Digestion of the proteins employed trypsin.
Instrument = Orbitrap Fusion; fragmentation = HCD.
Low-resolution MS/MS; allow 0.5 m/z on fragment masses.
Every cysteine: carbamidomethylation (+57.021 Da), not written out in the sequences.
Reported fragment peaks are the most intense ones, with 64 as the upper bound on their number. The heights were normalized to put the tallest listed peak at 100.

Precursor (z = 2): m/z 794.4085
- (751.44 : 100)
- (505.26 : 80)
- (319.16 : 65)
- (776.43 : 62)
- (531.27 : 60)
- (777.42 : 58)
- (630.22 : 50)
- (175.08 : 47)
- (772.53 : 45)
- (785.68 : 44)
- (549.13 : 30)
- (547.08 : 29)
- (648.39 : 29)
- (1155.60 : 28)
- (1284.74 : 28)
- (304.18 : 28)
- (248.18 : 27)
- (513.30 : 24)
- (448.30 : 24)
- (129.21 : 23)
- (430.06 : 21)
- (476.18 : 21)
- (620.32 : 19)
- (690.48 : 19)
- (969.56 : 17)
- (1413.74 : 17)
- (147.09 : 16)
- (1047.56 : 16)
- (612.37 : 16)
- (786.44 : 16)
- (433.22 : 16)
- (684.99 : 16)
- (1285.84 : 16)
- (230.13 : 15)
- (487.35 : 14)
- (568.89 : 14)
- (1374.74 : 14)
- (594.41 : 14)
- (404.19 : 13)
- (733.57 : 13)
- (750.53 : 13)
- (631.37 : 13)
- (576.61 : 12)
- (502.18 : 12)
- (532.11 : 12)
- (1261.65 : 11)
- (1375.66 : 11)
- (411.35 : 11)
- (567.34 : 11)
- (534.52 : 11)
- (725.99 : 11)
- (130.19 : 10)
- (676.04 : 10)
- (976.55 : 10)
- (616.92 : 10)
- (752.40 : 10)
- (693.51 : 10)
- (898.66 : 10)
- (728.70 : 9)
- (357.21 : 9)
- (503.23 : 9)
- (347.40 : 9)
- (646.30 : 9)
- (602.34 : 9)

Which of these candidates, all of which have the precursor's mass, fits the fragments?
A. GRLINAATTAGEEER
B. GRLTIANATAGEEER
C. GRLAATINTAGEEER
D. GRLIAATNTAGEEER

Answer: B
For the b and y ions, the match counts are 13 for A, 17 for B, 13 for C and 14 for D.

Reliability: 99%
Annotated peaks:
175.08 y1+
304.18 y2+
433.22 y3+
976.55 y9+
1047.56 y10+
1261.65 y12+
1374.74 y13+
612.37 b6+
898.66 b9+
969.56 b10+
1155.60 b12+
1284.74 b13+
1413.74 b14+
602.34 y5-NH3+
594.41 b6-H2O+
513.30 a5+
785.68 prec-H2O++
1285.84 b13+ 13C
1375.66 y13+ 13C